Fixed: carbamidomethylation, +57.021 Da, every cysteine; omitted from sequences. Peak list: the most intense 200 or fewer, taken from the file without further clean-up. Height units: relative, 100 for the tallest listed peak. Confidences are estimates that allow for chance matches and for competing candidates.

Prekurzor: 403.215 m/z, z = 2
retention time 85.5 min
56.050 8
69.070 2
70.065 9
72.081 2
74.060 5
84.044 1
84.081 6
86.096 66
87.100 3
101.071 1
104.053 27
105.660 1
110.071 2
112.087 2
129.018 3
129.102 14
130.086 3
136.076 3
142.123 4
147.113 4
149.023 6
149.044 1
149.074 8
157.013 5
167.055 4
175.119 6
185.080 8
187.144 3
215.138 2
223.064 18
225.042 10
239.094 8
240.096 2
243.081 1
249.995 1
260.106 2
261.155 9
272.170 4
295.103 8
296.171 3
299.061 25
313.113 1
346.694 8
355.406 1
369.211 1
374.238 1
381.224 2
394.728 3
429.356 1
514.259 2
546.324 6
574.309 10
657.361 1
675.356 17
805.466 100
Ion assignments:
147.113	y1 +K
261.155	y2 +N
374.238	y3 +I
546.324	y5 +TA
260.106	b2 +MQ
129.102	y1-H2O
130.086	y1-NH3
657.361	y6-NH3
243.081	b2-NH3
74.060	imm T
84.044	imm Q-NH3
84.081	imm K-NH3
86.096	imm L/I
101.071	imm Q
104.053	imm M
87.100	imm L/I isotope
ID: MQTAINK, 0.90
Mods: none
Formula: C33H60N10O11S
Cleavages seen: 4 of 6
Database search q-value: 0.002

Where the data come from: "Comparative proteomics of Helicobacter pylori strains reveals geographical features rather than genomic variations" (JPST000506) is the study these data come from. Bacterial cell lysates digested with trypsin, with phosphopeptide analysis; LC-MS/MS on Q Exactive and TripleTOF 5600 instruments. Recorded for this sample: organism: Helicobacter pylori. Protease for the digest: trypsin.